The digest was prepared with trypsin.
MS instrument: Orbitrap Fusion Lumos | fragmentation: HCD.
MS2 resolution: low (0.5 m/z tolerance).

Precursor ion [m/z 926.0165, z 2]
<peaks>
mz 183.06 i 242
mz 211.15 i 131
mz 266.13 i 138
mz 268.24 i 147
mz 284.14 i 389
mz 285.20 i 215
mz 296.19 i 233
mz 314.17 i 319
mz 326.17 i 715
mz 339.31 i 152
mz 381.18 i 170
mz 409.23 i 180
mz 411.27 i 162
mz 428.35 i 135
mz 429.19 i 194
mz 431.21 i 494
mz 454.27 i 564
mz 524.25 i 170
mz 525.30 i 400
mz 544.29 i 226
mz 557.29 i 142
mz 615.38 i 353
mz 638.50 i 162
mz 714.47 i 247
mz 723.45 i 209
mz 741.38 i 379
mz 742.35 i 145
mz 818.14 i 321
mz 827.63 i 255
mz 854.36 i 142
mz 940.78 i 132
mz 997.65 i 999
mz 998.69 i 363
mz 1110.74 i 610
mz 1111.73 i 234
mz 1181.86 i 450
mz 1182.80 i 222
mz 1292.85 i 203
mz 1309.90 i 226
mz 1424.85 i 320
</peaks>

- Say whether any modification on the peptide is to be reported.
  Yes, the peptide bears acetylation on the N-terminus.

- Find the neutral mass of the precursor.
  M = (m/z − 1.00728) × 2 = 1850.018 Da.

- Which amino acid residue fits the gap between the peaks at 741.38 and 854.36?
  gap=112.98; residue=leucine or isoleucine (L/I); residue mass=113.08

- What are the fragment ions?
  266.13: y2-H2O
284.14: y2
296.19: b3-H2O
314.17: b3
409.23: b4-H2O
431.21: y3
524.25: b5-H2O
544.29: y4
615.38: y5
714.47: y6
723.45: b7-H2O
741.38: b7
742.35: b7 isotope
818.14: y15++
827.63: y7
854.36: b8
940.78: y8
997.65: y9
998.69: y9 isotope
1110.74: y10
1111.73: y10 isotope
1181.86: y11
1182.80: y11 isotope
1292.85: y12-NH3
1309.90: y12
1424.85: y13

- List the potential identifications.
  [Acetyl]-ACPLDQAIGLLVAIFHK, very high, 99%

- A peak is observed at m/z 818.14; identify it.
  The ion observed at m/z 818.14 is y15++. It represents the last 15 residues (PLDQAIGLLVAIFHK), charge 2+.

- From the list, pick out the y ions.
  y2, y3, y4, y5, y6, y7, y8, y9, y10, y11, y12, y13 and y15.

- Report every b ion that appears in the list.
  b3, b7 and b8.

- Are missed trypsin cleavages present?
  Zero missed sites.